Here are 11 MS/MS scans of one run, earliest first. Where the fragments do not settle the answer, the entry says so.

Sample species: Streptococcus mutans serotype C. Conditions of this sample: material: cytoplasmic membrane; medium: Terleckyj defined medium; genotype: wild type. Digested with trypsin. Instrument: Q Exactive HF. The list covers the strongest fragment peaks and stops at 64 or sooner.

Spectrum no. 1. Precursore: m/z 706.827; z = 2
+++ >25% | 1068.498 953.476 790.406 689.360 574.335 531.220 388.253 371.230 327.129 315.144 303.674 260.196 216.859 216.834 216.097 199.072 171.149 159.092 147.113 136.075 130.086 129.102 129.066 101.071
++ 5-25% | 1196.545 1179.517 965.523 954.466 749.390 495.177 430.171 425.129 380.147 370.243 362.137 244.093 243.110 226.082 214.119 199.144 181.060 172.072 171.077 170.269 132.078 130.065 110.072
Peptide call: TNQDYTDWQIK selected as M+1
Estimated probability: 99%
Explained intensity: 72%; Taxon: Streptococcus mutans
Annotation: 147.113: y1 | 260.196: y2 | 388.253: y3 | 574.335: y4 | 689.360: y5 | 790.406: y6 | 953.476: y7 | 1068.498: y8 | 1196.545: y9 | 216.097: b2 | 129.102: y1-H2O | 130.086: y1-NH3 | 370.243: y3-H2O | 371.230: y3-NH3 | 1179.517: y9-NH3 | 199.072: b2-NH3 | 327.129: b3-NH3 | 243.110: int. NQ | 244.093: int. QD | 315.144: int. WQ | 362.137: int. DYT-H2O | 380.147: int. DYT | 430.171: int. DWQ | 531.220: int. TDWQ | 101.071: imm(Q) | 136.075: imm(Y) | 159.092: imm(W)

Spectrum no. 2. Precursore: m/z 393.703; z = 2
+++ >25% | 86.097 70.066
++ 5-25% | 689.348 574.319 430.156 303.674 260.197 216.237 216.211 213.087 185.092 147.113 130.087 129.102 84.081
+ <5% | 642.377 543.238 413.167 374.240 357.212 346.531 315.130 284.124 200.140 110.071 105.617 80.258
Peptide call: PDAENLK
Estimated probability: 99%
Explained intensity: 85%; Taxon: Streptococcus mutans
Annotation: 147.113: y1 | 260.197: y2 | 374.240: y3 | 574.319: y5 | 689.348: y6 | 213.087: b2 | 284.124: b3 | 413.167: b4 | 129.102: y1-H2O | 130.087: y1-NH3 | 357.212: y3-NH3 | 185.092: a2 | 315.130: int. AEN | 430.156: int. DAEN | 70.066: imm(P) | 84.081: imm(K-NH3) | 86.097: imm(L/I)

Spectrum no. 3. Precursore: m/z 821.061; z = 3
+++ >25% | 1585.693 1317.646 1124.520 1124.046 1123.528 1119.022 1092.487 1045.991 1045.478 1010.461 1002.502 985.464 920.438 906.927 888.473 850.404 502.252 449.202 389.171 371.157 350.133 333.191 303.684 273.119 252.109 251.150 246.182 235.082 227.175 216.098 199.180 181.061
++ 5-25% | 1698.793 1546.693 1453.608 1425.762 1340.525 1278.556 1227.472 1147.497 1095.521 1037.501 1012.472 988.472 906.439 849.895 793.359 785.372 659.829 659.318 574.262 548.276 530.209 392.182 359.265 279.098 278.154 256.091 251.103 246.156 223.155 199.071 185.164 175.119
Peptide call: no peptide assigned

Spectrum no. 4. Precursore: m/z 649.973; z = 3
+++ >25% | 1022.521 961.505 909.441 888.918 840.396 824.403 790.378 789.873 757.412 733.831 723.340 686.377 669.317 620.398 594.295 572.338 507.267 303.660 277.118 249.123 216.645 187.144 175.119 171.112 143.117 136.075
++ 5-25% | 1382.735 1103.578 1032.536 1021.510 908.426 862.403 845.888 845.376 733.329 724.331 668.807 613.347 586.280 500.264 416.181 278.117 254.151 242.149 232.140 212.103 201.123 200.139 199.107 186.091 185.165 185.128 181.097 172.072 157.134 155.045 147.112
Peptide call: GNPTLEVEVYTESGAFGR plus a sodium ion in place of a proton (+21.982 Da), site not determined
Estimated probability: 90%
Taxon: Streptococcus mutans
Annotation: 175.119: y1 | 232.140: y2 | 507.267: y5 | 594.295: y6 | 723.340: y7 | 668.807: y12 2+ | 733.329: y13 2+ | 789.873: y14 2+ | 840.396: y15 2+ | 888.918: y16 2+ | 172.072: b2 | 862.403: b8 | 724.331: y13-H2O 2+ | 155.045: b2-NH3 | 845.376: b8-NH3 | 136.075: imm(Y) | 790.378: y14 2+ iso1

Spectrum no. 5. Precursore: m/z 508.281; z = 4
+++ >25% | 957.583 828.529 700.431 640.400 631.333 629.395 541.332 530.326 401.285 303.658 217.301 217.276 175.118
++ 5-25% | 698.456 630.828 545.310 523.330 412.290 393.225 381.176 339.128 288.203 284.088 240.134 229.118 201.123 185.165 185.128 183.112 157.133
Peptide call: KALVEVEGDMEKAVELLR selected as M+1
Estimated probability: 99%
Explained intensity: 71%; Taxon: Streptococcus mutans
Annotation: 175.118: y1 | 288.203: y2 | 401.285: y3 | 530.326: y4 | 629.395: y5 | 700.431: y6 | 828.529: y7 | 630.828: y11 2+ | 412.290: b4 | 541.332: b5 | 640.400: b6 | 183.112: b2-NH3 | 157.133: int. AL-CO | 185.128: int. AL | 201.123: int. VE-CO | 229.118: int. VE | 631.333: y11 2+ iso1

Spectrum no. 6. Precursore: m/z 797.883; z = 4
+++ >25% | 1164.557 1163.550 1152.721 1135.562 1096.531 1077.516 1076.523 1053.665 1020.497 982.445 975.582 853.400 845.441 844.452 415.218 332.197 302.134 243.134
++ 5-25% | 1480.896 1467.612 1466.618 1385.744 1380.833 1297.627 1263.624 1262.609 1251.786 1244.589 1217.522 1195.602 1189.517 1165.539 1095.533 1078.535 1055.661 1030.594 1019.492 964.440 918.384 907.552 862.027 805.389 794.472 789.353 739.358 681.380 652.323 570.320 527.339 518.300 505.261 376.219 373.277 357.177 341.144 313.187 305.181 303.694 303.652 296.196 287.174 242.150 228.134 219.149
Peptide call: TAEIINYAAEEGLRM(ox)EGEVLEGGSFEAASK selected as M+1
Estimated probability: 85%
Explained intensity: 32%; Taxon: Streptococcus mutans
Annotation: 305.181: y3 | 376.219: y4 | 505.261: y5 | 652.323: y6 | 739.358: y7 | 853.400: y9 | 982.445: y10 | 1095.533: y11 | 302.134: b3 | 415.218: b4 | 1076.523: b10 | 287.174: y3-H2O | 964.440: y10-H2O | 1077.516: y11-H2O | 1244.589: b12-H2O | 357.177: int. LEGG | 1096.531: y11 iso1

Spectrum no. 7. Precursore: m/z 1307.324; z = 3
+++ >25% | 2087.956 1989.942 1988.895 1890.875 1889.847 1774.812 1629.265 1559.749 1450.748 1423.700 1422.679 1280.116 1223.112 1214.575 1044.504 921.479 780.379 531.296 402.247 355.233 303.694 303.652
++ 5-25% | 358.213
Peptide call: LIQQYENMNLINPFIVVDTNHDNSGKNYLEQVR selected as M+1
Estimated probability: 75%
Other contenders: LIQQYENMN(deam)LINPFIVVDTNHDNSGKNYLEQVR [10%]
Taxon: Streptococcus mutans
Annotation, taking the likeliest candidate: 402.247: y3 | 531.296: y4 | 921.479: y7 | 1422.679: y12 | 1559.749: y13 | 780.379: y13 2+ | 1774.812: y15 | 1889.847: y16 | 1044.504: y18 2+ | 1223.112: y21 2+ | 1280.116: y22 2+ | 355.233: b3 | 1214.575: y21-NH3 2+ | 1629.265: b28-H2O 2+ | 358.213: int. PFI

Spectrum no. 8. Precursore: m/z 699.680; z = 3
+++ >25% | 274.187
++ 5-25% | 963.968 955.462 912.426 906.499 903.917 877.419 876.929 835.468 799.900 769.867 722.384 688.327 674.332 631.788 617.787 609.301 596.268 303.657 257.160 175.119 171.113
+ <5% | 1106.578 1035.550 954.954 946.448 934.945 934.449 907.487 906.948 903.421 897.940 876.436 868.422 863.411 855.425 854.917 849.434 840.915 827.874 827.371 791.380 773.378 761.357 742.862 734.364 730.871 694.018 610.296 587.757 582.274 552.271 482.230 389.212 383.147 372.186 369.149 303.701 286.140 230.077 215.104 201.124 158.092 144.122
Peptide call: unidentified

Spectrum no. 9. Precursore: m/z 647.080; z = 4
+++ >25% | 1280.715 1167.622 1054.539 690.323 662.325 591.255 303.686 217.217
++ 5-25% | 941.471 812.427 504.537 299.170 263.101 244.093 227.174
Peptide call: DRN(deam)GFVMGEGAAVLILESLEHAQK
Estimated probability: 90%
Explained intensity: 73%; Taxon: Streptococcus mutans
Annotation: 812.427: y7 | 941.471: y8 | 1054.539: y9 | 1167.622: y10 | 1280.715: y11 | 591.255: b5 | 690.323: b6 | 662.325: a6 | 227.174: int. LI | 244.093: int. GEG | 299.170: int. GAAV

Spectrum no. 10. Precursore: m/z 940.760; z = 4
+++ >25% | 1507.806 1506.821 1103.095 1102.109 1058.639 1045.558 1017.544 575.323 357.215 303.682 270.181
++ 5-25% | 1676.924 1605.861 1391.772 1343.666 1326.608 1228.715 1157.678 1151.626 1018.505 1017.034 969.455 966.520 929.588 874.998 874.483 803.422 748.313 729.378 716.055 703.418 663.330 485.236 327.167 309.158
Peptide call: GIVSPANYNTPTQIVIGGEVAAVDYAVELLKGAGSKR selected as M+2
Estimated probability: 80%
Annotation: 575.323: y6 | 703.418: y7 | 929.588: y9 | 1058.639: y10 | 1157.678: y11 | 1228.715: y12 | 1506.821: y14 | 1676.924: y16 | 874.483: y17 2+ | 1045.558: y21 2+ | 1102.109: y22 2+ | 1151.626: y23 2+ | 270.181: b3 | 357.215: b4 | 1343.666: b13 | 1326.608: b13-NH3 | 327.167: int. PTQ

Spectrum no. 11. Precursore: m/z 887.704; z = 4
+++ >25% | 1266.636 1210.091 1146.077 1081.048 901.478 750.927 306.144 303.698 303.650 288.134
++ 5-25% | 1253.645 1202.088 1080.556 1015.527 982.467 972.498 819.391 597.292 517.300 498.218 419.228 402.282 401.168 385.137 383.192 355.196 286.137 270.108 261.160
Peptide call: GTFIVDPDGIIQMMEVNADGIGRDASTLIDKVR selected as M+1
Estimated probability: 80%
Other contenders: GTFIVDPDGIIQMMEVN(deam)ADGIGRDASTLIDKVR [5%]
Taxon: Streptococcus mutans
Annotation, taking the likeliest candidate: 402.282: y3 | 750.927: y14 2+ | 1080.556: y20 2+ | 1146.077: y21 2+ | 1266.636: y23 2+ | 901.478: y25 3+ | 306.144: b3 | 419.228: b4 | 288.134: b3-H2O | 261.160: int. FI | 270.108: int. PDG | 286.137: int. DGI | 383.192: int. PDGI | 385.137: int. DPDG | 1081.048: y20 2+ iso1